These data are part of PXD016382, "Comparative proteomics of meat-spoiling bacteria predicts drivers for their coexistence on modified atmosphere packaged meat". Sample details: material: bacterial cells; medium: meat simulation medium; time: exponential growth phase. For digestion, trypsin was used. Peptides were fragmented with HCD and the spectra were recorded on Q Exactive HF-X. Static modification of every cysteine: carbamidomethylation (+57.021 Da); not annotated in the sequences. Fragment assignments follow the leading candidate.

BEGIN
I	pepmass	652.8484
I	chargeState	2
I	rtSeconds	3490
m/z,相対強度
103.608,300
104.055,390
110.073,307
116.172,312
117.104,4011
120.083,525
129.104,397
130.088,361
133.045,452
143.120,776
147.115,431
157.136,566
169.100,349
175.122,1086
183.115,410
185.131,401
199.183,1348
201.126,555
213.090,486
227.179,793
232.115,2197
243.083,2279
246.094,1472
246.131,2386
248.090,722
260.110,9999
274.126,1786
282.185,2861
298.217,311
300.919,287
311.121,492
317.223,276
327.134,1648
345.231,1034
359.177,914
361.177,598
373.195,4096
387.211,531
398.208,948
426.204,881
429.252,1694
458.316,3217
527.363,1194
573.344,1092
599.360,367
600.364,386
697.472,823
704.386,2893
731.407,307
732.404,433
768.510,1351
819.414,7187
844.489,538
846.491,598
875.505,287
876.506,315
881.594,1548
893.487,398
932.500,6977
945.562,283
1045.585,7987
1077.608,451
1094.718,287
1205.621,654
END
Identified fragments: 260.11 (b2), 1045.59 (y9), 819.41 (y7), 932.50 (y8), 373.20 (b3), 458.32 (y4), 704.39 (y6), 246.13 (internal-CL-CO), 232.12 (a2), 274.13 (internal-CL), 199.18 (internal-LI-CO), 573.34 (y5), 175.12 (y1), 345.23 (y3), 227.18 (internal-LI), 1205.62 (y10), 387.21 (internal-CLI), 133.05 (immonium C(cam)), 104.06 (immonium M)
Sequences that fit:
- VCLIDMDIGLR (confidence 99%)
Modified residues: only the fixed ones
Chemical formula: C55H97N15O17S2
Mass error: +14.9 ppm
Matched intensity: 61%
Bond coverage: 9 of 10
Precursor neutral mass: 1303.682 Da